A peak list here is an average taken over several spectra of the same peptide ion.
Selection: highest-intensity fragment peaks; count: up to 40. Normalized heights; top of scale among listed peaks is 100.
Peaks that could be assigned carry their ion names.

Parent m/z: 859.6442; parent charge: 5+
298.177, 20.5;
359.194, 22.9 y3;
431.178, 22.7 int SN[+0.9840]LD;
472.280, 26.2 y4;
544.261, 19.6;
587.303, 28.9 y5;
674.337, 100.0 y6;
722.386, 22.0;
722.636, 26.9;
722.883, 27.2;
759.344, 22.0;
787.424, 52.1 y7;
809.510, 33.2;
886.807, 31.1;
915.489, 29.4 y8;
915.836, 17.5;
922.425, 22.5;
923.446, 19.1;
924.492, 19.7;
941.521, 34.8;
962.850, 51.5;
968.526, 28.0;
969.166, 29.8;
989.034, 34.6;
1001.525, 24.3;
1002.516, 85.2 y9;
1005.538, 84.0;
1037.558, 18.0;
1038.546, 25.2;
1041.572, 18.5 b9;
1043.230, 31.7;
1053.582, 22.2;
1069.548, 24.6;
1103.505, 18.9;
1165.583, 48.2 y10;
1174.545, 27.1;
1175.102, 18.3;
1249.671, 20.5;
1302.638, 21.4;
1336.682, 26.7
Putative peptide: HFTLKSDVLFN[+0.9840]FN[+0.9840]KATLKPEGQAALDQLYSQLSN[+0.9840]LDPK - 0.60

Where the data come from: Taxonomy: Escherichia coli. Fragmentation was carried out by HCD.